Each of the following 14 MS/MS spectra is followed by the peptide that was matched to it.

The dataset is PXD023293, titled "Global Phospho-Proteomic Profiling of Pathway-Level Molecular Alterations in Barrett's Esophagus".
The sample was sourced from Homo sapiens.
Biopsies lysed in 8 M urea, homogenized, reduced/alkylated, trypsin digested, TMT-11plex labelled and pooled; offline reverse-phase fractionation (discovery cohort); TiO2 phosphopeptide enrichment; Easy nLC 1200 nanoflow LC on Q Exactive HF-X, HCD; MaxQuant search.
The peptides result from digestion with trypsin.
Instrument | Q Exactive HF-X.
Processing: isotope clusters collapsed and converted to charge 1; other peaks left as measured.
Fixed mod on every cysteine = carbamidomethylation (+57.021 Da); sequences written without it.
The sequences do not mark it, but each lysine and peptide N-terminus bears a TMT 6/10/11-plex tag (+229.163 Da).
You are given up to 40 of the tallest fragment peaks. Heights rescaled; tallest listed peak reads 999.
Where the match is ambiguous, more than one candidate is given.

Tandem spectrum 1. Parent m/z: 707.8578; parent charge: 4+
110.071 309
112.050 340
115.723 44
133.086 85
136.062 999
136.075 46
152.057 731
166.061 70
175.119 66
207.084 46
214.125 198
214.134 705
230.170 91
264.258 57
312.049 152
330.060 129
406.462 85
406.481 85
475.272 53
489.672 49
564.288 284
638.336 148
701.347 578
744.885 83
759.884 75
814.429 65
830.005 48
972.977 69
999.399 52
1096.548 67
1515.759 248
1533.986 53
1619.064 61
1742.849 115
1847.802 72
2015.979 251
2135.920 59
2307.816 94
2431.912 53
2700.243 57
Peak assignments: {"175.119": "y1", "564.288": "y5", "701.347": "y6", "814.429": "y7", "475.272": "b3", "638.336": "b4", "1515.759": "b13", "110.071": "immonium H", "136.075": "immonium Y", "230.170": "tag ion"}
Call: SASYPCAAPRPGAPETTALHGGFQR
Confidence: 90%
Modifications: only the fixed ones; Protein: Autophagy-related protein 9A (ATG9A, Q7Z3C6); Residues: 759-783; Species: Homo sapiens; Order not fixed by the main ion series: S1-S3, P5-A13, P14-A18, G21-Q24

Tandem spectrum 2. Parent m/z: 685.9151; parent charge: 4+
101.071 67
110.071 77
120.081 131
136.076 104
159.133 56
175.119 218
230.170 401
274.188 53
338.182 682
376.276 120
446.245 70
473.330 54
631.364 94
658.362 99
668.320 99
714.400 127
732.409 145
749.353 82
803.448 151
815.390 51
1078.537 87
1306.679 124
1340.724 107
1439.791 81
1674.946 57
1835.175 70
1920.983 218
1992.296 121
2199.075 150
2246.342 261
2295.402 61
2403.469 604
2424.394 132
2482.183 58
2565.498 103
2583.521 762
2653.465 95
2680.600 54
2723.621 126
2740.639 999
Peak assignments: {"175.119": "y1", "338.182": "y2", "1992.296": "y10", "2295.402": "y13", "446.245": "b2", "749.353": "b5", "2403.469": "b13", "2740.639": "prec", "101.071": "immonium Q", "136.076": "immonium Y", "230.170": "tag ion"}
Call: TDTSDKKLQLIKDYR
Confidence: 90%
Modifications: only the fixed ones; Protein: 14-3-3 protein theta (YWHAQ, P27348); Residues: 69-83; Species: Homo sapiens; Order not fixed by the main ion series: T1-D2, T3-D5, K6-D13

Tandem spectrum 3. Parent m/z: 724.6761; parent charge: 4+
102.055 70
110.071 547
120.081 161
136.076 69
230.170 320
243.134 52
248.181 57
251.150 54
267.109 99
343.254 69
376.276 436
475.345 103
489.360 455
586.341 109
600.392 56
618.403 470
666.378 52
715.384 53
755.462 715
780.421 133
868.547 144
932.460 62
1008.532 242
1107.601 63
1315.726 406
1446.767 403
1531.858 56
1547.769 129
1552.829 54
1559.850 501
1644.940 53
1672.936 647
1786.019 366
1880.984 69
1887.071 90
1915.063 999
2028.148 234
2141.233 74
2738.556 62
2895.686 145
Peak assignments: {"376.276": "y1", "489.360": "y2", "618.403": "y3", "755.462": "y4", "868.547": "y5", "343.254": "b1", "586.341": "b3", "715.384": "b4", "1315.726": "b7", "1446.767": "b8", "1559.850": "b9", "1672.936": "b10", "1786.019": "b11", "1915.063": "b12", "2028.148": "b13", "2141.233": "b14", "600.392": "y3-18", "1531.858": "a9", "1644.940": "a10", "1887.071": "a12", "2895.686": "prec", "243.134": "int. LE", "251.150": "int. LH", "267.109": "int. HE", "102.055": "immonium E", "110.071": "immonium H", "230.170": "tag ion"}
Call: IQDEENKMLLLEILHEIK
Confidence: 99%
Modifications: only the fixed ones; Protein: ERO1-like protein alpha (ERO1A, Q96HE7); Residues: 335-352; Species: Homo sapiens; Order not fixed by the main ion series: Q2-D3, E5-K7

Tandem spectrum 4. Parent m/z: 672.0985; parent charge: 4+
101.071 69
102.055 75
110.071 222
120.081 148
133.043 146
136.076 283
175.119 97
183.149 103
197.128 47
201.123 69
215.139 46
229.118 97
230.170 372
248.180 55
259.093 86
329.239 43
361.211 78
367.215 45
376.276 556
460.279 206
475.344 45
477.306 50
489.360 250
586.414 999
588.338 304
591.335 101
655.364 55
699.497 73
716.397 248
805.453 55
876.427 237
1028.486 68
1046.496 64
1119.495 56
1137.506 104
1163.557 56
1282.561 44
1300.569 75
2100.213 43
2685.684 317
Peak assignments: {"376.276": "y1", "489.360": "y2", "586.414": "y3", "699.497": "y4", "361.211": "b1", "460.279": "b2", "588.338": "b3", "716.397": "b4", "876.427": "b5", "1137.506": "b7", "1300.569": "b8", "1119.495": "b7-18", "1282.561": "b8-18", "197.128": "int. IT-18", "201.123": "int. VE-28", "215.139": "int. IT", "229.118": "int. VE", "259.093": "int. EE", "101.071": "immonium Q", "102.055": "immonium E", "133.043": "immonium C(cam)", "136.076": "immonium Y", "230.170": "tag ion"}
Call: MVQQCCTYVEEITDLPIK
Confidence: 99%
Modifications: only the fixed ones; Protein: 26S proteasome non-ATPase regulatory subunit 12 (PSMD12, O00232); Residues: 104-121; Species: Homo sapiens; Order not fixed by the main ion series: C6-T7, V9-D14

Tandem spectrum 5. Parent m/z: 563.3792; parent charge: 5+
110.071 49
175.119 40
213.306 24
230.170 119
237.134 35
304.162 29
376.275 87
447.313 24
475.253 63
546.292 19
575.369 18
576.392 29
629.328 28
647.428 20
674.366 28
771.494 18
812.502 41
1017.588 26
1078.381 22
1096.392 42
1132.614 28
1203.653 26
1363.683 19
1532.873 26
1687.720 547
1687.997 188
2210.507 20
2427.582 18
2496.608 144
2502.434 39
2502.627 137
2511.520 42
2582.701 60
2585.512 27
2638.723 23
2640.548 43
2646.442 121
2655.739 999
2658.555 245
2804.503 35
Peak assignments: {"376.275": "y1", "447.313": "y2", "575.369": "y4", "771.494": "y6", "230.170": "tag ion"}
Call: KAGGTKPKKPVGAAK
Confidence: 90%
Modifications: only the fixed ones; Protein: Histone H1.2 (H1-2, P16403); Residues: 122-136; Species: Homo sapiens; Order not fixed by the main ion series: K1-K9, P10-V11, G12-A13

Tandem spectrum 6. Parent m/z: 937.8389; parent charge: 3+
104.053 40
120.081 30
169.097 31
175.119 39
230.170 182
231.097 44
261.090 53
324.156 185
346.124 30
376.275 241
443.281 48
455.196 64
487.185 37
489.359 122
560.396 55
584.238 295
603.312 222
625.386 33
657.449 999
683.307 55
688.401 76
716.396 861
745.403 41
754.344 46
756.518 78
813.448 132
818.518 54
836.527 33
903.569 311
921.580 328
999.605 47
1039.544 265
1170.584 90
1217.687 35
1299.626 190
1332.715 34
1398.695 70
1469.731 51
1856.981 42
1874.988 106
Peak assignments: {"376.275": "y1", "489.359": "y2", "560.396": "y3", "657.449": "y4", "756.518": "y5", "999.605": "y7", "443.281": "b2", "603.312": "b3", "716.396": "b4", "813.448": "b5", "1039.544": "b7", "1170.584": "b8", "1299.626": "b9", "1398.695": "b10", "1469.731": "b11", "688.401": "a4", "169.097": "int. PA", "231.097": "int. TE", "261.090": "int. EM", "324.156": "int. PPE", "346.124": "int. TED", "455.196": "int. PPEM", "487.185": "int. PEME", "584.238": "int. PPEME", "683.307": "int. PPEMEV", "104.053": "immonium M", "230.170": "tag ion"}
Call: NVCLPPEMEVALTEDQVPALK
Confidence: 99%
Modifications: only the fixed ones; Protein: Microtubule-associated protein 4 (MAP4, P27816); Residues: 533-553; Species: Homo sapiens; Order not fixed by the main ion series: N1-V2, P6-E7, L12-E14, D15-Q16

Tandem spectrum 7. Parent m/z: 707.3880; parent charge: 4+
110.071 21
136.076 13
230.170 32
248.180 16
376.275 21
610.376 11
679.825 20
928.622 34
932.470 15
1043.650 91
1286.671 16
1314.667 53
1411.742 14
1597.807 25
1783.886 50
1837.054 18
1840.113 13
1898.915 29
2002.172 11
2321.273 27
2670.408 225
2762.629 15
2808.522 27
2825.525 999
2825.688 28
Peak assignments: {"376.275": "y1", "1411.742": "y8", "1597.807": "y10", "1783.886": "y11", "1898.915": "y12", "928.622": "b4", "1043.650": "b5", "230.170": "tag ion"}
Call: KILDDWGETCKGCAEK
Confidence: 90%
Modifications: only the fixed ones; Protein: Mesencephalic astrocyte-derived neurotrophic factor (MANF, P55145); Residues: 142-157; Species: Homo sapiens; Order not fixed by the main ion series: K1-D4, G7-E8, T9-E15

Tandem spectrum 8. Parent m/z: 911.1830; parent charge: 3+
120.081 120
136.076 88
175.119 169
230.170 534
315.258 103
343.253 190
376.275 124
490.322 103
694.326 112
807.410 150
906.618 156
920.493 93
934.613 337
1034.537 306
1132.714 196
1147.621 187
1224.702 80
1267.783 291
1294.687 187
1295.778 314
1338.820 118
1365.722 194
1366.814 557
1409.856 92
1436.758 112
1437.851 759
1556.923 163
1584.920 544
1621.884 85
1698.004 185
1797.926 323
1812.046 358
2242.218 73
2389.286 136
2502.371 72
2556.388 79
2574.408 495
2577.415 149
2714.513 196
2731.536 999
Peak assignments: {"175.119": "y1", "694.326": "y5", "807.410": "y6", "920.493": "y7", "1034.537": "y8", "1147.621": "y9", "1294.687": "y10", "1365.722": "y11", "1436.758": "y12", "1797.926": "y15", "2242.218": "y17", "2389.286": "y18", "343.253": "b1", "490.322": "b2", "934.613": "b4", "1132.714": "b6", "1295.778": "b7", "1366.814": "b8", "1437.851": "b9", "1584.920": "b10", "1698.004": "b11", "1812.046": "b12", "315.258": "a1", "906.618": "a4", "1267.783": "a7", "1338.820": "a8", "1409.856": "a9", "1556.923": "a10", "2731.536": "prec", "120.081": "immonium F", "136.076": "immonium Y", "230.170": "tag ion"}
Call: LFSKPTYAAFINLLNNYQR
Confidence: 99%
Modifications: only the fixed ones; Protein: Uridylate-specific endoribonuclease (ENDOU, P21128); Residues: 193-211; Species: Homo sapiens; Order not fixed by the main ion series: S3-K4, P5-T6, N15-Q18

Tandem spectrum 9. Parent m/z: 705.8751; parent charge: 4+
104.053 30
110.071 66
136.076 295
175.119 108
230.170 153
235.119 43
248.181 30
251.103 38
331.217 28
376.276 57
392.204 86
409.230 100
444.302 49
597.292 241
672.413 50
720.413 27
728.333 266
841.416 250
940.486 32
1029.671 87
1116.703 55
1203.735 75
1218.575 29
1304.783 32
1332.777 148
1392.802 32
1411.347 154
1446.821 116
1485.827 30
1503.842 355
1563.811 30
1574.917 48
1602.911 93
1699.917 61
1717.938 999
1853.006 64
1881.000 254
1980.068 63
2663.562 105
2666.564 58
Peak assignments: {"175.119": "y1", "409.230": "y3", "597.292": "y5", "728.333": "y6", "841.416": "y7", "940.486": "y8", "1218.575": "y10", "331.217": "b1", "444.302": "b2", "672.413": "b4", "1029.671": "b5", "1116.703": "b6", "1203.735": "b7", "1332.777": "b8", "1446.821": "b9", "1503.842": "b10", "1602.911": "b11", "1717.938": "b12", "1881.000": "b13", "1980.068": "b14", "392.204": "y3-17", "1485.827": "b10-18", "1699.917": "b12-18", "1304.783": "a8", "1574.917": "a11", "1853.006": "a13", "235.119": "int. PH", "104.053": "immonium M", "110.071": "immonium H", "136.076": "immonium Y", "230.170": "tag ion"}
Call: TIIDKSSENGVDYVIMGMPHR
Confidence: 99%
Modifications: only the fixed ones; Protein: 2-oxoglutarate dehydrogenase complex component E1 (OGDH, Q02218); Residues: 292-312; Species: Homo sapiens; Order not fixed by the main ion series: I3-D4, G17-M18, P19-H20

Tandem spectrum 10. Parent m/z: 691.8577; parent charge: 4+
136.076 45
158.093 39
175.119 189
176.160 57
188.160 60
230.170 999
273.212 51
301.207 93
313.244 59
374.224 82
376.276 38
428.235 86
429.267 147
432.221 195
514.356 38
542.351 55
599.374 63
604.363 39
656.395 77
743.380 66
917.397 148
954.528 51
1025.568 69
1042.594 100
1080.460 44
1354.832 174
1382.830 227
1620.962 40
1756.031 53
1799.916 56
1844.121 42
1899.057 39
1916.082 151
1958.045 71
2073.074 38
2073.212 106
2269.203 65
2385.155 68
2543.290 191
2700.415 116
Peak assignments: {"175.119": "y1", "432.221": "y3", "917.397": "y8", "1080.460": "y9", "1958.045": "y12", "2073.074": "y13", "158.093": "y1-17", "428.235": "b2-64", "743.380": "b5-64", "1620.962": "b8-64", "2269.203": "b14-64", "136.076": "immonium Y", "230.170": "tag ion"}
Call: M[Oxidation]DVTDKYKYPEGSDQER
Confidence: 90%
Modifications: oxidation on M1; Protein: Protein-glutamine gamma-glutamyltransferase E (TGM3, Q08188); Residues: 434-450; Species: Homo sapiens; Order not fixed by the main ion series: M1-T4, K6-K8, P10-D14, Q15-E16

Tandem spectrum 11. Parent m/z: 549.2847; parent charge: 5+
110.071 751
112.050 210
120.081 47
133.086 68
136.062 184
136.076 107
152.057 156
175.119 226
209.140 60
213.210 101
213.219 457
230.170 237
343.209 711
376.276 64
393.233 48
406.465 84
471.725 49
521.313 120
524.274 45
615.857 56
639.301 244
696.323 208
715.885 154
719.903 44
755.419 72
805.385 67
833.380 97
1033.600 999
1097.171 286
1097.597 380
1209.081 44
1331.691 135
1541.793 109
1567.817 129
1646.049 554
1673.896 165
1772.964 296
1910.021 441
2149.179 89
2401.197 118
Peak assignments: {"175.119": "y1", "343.209": "y3", "1673.896": "y12", "1772.964": "y13", "1910.021": "y14", "393.233": "b1", "524.274": "b2", "639.301": "b3", "696.323": "b4", "833.380": "b5", "1541.793": "b9", "805.385": "a5", "110.071": "immonium H", "136.076": "immonium Y", "230.170": "tag ion"}
Call: YMDGHHVKDISCLNRDPAR
Confidence: 99%
Modifications: only the fixed ones; Protein: Mitochondrial import inner membrane translocase subunit TIM50 (TIMM50, Q3ZCQ8); Residues: 225-243; Species: Homo sapiens; Order not fixed by the main ion series: K8-D9, I10-D16, P17-A18

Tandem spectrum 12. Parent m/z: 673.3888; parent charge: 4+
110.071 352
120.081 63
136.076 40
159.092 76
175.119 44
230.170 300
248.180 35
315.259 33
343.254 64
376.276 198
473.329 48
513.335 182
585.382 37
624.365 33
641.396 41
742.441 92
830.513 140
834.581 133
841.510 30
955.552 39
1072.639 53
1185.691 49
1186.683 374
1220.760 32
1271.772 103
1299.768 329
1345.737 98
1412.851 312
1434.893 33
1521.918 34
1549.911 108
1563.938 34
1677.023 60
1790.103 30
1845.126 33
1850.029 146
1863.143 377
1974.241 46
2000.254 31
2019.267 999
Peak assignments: {"376.276": "y1", "513.335": "y2", "641.396": "y3", "742.441": "y4", "841.510": "y5", "955.552": "y6", "830.513": "b3", "1072.639": "b5", "1186.683": "b6", "1299.768": "b7", "1412.851": "b8", "1549.911": "b9", "1850.029": "b11", "624.365": "y3-17", "1271.772": "a7", "1521.918": "a9", "110.071": "immonium H", "159.092": "immonium W", "230.170": "tag ion"}
Call: KQDIENILHWNVTQHK
Confidence: 99%
Modifications: only the fixed ones; Protein: Cytoplasmic aconitate hydratase (ACO1, P21399); Residues: 57-72; Species: Homo sapiens; Order not fixed by the main ion series: K1-D3, I4-E5

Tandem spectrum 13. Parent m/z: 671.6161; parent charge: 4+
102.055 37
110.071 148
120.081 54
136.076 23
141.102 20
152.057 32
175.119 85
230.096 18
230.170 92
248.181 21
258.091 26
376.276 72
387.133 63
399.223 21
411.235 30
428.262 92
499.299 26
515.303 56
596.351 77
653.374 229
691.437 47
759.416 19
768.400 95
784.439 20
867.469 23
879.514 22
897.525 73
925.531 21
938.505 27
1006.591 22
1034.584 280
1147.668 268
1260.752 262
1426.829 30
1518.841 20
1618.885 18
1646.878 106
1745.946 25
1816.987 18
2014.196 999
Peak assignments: {"175.119": "y1", "428.262": "y4", "499.299": "y5", "596.351": "y6", "653.374": "y7", "768.400": "y8", "867.469": "y9", "938.505": "y10", "515.303": "b3", "784.439": "b6", "897.525": "b7", "1034.584": "b8", "1147.668": "b9", "1260.752": "b10", "759.416": "b12^2", "1646.878": "b13", "1745.946": "b14", "1816.987": "b15", "411.235": "y4-17", "879.514": "b7-18", "1006.591": "a8", "1618.885": "a13", "230.096": "int. PC-28", "258.091": "int. PC", "387.133": "int. PCE", "399.223": "int. EVAV", "102.055": "immonium E", "110.071": "immonium H", "230.170": "tag ion"}
Call: DAVPATLHLLPCEVAVDGPAPVGR
Confidence: 99%
Modifications: only the fixed ones; Protein: Ribonuclease H2 subunit C (RNASEH2C, Q8TDP1); Residues: 23-46; Species: Homo sapiens; Order not fixed by the main ion series: D1-V3, P4-T6, P11-C12, P21-G23

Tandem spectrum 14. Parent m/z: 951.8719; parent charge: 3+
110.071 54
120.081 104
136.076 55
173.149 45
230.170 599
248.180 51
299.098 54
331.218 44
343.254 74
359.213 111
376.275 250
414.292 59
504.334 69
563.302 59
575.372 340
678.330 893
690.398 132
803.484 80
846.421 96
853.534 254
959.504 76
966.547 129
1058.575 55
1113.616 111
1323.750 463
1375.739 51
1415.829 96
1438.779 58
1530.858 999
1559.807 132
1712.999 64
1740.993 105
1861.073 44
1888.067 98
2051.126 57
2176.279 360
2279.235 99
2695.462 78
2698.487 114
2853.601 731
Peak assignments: {"376.275": "y1", "504.334": "y2", "575.372": "y3", "690.398": "y4", "803.484": "y5", "966.547": "y6", "1113.616": "y7", "1323.750": "y9", "1438.779": "y10", "2176.279": "y15", "359.213": "b1", "563.302": "b3", "678.330": "b4", "846.421": "b6", "959.504": "b7", "1058.575": "b8", "1415.829": "b9", "1530.858": "b10", "1740.993": "b12", "1888.067": "b13", "2051.126": "b14", "2279.235": "b16", "331.218": "a1", "1712.999": "a12", "2853.601": "prec", "853.534": "int. PAIVKD", "120.081": "immonium F", "136.076": "immonium Y", "230.170": "tag ion"}
Call: EGFDPAIVKDPLFYLDAQK
Confidence: 99%
Modifications: only the fixed ones; Protein: Long-chain fatty acid transport protein 4 (SLC27A4, Q6P1M0); Residues: 604-622; Species: Homo sapiens; Order not fixed by the main ion series: G2-F3, P5-A6, P11-L12